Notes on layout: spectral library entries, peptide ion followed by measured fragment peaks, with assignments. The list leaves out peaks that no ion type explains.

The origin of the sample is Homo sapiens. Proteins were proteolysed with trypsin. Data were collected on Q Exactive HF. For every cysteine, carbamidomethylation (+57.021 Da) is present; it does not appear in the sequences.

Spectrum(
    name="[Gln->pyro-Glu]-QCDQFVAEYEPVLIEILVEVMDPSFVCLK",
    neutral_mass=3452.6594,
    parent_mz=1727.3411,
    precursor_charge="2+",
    x=np.array([244.094, 272.071, 310.212, 387.098, 404.124, 420.228, 431.231, 487.161, 515.156, 519.295, 552.340, 591.261, 634.231, 644.216, 662.225, 665.423, 666.363, 761.294, 832.331, 850.450, 961.371, 965.473, 1096.515, 1195.585, 1324.625, 1536.781, 2201.197]),
    ab=np.array([6, 13, 5, 12, 23, 28, 6, 6, 62, 10, 18, 7, 19, 6, 92, 12, 6, 45, 19, 100, 10, 14, 7, 9, 9, 8, 5]),
    label=["internal-DQ", "b2", "internal-PVL", "b3", "internal-CDQ", "y3", "internal-PSFV", "a4", "b4", "y4", "internal-PVLIE", "internal-PSFVC", "a5", "b5-H2O", "b5", "internal-PVLIEI", "y5", "b6", "b7", "y7", "b8", "y8", "y9", "y10", "y11", "y13", "y19"]
)
Confidence: confident